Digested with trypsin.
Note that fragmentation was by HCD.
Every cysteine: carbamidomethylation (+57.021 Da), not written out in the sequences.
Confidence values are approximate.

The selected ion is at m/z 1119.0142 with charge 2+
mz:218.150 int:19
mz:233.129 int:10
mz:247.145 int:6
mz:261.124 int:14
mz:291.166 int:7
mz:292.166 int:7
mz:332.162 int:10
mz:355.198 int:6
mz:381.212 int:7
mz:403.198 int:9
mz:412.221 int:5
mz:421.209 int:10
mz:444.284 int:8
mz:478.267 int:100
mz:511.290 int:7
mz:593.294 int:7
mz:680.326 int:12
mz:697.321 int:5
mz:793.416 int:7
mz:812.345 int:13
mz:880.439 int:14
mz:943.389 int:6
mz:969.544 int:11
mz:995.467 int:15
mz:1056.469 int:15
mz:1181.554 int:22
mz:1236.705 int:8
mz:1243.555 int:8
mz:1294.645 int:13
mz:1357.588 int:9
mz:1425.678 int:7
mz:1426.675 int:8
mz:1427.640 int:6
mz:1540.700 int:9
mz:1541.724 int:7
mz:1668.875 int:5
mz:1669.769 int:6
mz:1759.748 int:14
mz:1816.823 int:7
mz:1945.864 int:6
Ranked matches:
1. KYEFEDMLWDSLSDPYAK	99%
Modified residues: none | Chemical formula: C103H145N21O33S | Calculated monoisotopic mass: 2236.0034 Da | Precursor error: +4.7 ppm | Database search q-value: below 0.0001 | Neutral mass: 2236.014 Da
Interpreted peaks:
- y2+, 218.150
- internal PY-CO, 233.129
- internal PY, 261.124
- b2+, 292.166
- internal PYA, 332.162
- y3+, 381.212
- b3-H2O+, 403.198
- b3+, 421.209
- y4+, 478.267
- y5+, 593.294
- y6+, 680.326
- b5+, 697.321
- y7+, 793.416
- b6+, 812.345
- y8+, 880.439
- b7+, 943.389
- y9+, 995.467
- b8+, 1056.469
- y10+, 1181.554
- y11+, 1294.645
- b10+, 1357.588
- y12+, 1425.678
- y12+ M+1, 1426.675
- y13+, 1540.700
- y14+, 1669.769
- b14+, 1759.748
- y15+, 1816.823
- y16+, 1945.864